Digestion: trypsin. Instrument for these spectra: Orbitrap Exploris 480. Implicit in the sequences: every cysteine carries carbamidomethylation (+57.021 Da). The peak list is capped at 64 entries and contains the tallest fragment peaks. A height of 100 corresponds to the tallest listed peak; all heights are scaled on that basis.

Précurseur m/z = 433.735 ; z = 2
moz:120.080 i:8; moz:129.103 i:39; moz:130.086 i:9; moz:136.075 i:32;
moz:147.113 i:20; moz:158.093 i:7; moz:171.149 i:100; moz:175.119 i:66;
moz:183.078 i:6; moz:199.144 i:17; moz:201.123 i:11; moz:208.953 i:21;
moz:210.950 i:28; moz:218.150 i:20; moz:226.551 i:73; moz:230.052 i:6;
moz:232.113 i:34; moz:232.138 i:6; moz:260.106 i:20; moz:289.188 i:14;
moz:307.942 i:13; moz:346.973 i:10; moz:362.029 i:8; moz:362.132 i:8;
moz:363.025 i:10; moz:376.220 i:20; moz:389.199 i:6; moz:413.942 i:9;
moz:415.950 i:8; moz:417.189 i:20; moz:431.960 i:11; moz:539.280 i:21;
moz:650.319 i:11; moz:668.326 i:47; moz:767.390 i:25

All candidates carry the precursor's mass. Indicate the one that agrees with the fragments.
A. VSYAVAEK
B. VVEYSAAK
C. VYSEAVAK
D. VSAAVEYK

VVEYSAAK, option B. Tally of matched b and y ions: 2 for A, 8 for B, 3 for C and 2 for D.

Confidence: firm
Peak assignments:
- 147.11: y1
- 218.15: y2
- 289.19: y3
- 376.22: y4
- 539.28: y5
- 668.33: y6
- 767.39: y7
- 199.14: b2
- 129.10: y1-18
- 130.09: y1-17
- 201.12: y2-17
- 650.32: y6-18
- 171.15: a2
- 136.08: Imm-Y